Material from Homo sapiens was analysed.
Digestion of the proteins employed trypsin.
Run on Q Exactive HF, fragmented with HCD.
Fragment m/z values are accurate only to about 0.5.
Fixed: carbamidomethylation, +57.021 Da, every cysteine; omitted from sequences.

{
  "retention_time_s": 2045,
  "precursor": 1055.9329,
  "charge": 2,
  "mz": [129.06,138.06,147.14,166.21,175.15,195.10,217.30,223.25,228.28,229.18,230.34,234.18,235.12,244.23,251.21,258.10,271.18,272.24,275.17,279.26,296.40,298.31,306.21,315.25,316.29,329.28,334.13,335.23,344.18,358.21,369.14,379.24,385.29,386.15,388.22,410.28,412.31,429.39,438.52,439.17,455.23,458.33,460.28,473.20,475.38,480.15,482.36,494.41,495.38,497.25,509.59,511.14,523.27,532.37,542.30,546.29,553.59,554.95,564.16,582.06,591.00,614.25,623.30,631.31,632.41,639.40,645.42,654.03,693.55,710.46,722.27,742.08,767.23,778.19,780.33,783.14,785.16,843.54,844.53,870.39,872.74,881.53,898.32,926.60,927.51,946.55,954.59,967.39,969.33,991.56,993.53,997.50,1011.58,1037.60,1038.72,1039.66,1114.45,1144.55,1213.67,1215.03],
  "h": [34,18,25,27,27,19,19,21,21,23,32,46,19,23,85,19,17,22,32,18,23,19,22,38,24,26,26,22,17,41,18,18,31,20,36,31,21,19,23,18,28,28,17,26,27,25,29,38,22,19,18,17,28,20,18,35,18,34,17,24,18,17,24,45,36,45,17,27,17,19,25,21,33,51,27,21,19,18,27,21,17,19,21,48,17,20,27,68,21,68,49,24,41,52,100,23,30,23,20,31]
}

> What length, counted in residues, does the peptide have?
It has 19 residues.

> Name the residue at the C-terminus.
That is lysine (K).

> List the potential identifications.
{"LHGEGCEDVFPCAGSCTSK": "99%"}

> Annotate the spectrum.
y(1) at 147.14 | y(2) at 234.18 | y(6) at 639.40 | y(7) at 710.46 | y(8) at 870.39 | y(9) at 967.39 | y(10) at 1114.45 | y(11) at 1213.67 | b(2) at 251.21 | b(5) at 494.41 | b(8) at 898.32 | b(9) at 997.50 | b(10) at 1144.55 | y(1)-H2O at 129.06 | a(2) at 223.25

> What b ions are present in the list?
b2, b5, b8, b9 and b10.

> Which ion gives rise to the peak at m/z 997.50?
Assignment for m/z 997.50: b(9), i.e. the first 9 residues (LHGEGCEDV), charge 1+.